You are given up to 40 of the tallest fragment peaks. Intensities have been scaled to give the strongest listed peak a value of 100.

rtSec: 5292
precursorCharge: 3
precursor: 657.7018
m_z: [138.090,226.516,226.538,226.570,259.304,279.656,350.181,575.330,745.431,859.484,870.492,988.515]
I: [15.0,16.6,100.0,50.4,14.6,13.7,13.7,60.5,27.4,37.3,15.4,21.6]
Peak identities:
575.330 → y4
745.431 → y6
859.484 → y7
988.515 → y8
870.492 → b8
279.656 → y4-NH3²⁺
Plausible peptides:
1) LSELDKALLENGIWITR | fairly confident, 90%
Molecular formula: C89H147N23O27
Calculated mass: 1970.0837 Da
Precursor mass error: -0.1 ppm
Cleavages seen: 5 of 16
Protein: Fibronectin type-III domain-containing protein (Ferpe_1845, H9UEF3)
Protein positions: 78-94
Species: Fervidobacterium pennivorans
Neutral mass: 1970.084 Da

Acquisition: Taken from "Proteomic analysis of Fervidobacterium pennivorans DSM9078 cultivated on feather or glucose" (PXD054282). The biological source of the sample is Fervidobacterium pennivorans DSM 9078. Sample conditions: strain: DSM 9078; genome: CP003260. The enzyme used for digestion was trypsin. Measurements were performed with Orbitrap Exploris 480 as the instrument.